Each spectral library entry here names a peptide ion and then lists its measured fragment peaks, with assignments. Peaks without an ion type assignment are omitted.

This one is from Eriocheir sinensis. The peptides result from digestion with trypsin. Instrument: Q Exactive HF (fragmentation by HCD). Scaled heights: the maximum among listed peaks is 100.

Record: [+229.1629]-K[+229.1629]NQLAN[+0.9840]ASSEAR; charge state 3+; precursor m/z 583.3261
- 102.055 4 imm E
- 112.087 9 imm R-NH3
- 158.092 12 y1-NH3
- 175.119 52 y1
- 229.129 10 y2-NH3
- 230.170 34 tag ion
- 246.156 84 y2
- 351.239 5 b2^2
- 415.267 34 b3^2
- 471.810 42 b4^2
- 507.329 38 b5^2
- 549.263 10 y5
- 556.331 4 b6-NH3^2
- 564.842 100 b6^2
- 577.323 12 precursor-H2O^3
- 577.655 21 precursor-NH3^3
- 600.363 18 b7^2
- 603.278 4 y6-NH3
- 620.300 59 y6
- 634.872 4 b8-H2O^2
- 643.879 5 b8^2
- 678.387 12 b9-H2O^2
- 687.393 8 b9^2
- 735.327 27 y7
- 742.908 5 b10-H2O^2
- 751.914 41 b10^2
- 787.427 5 b11^2
- 787.927 5 b11^2 iso1
- 806.364 20 y8
Conf.: 0.99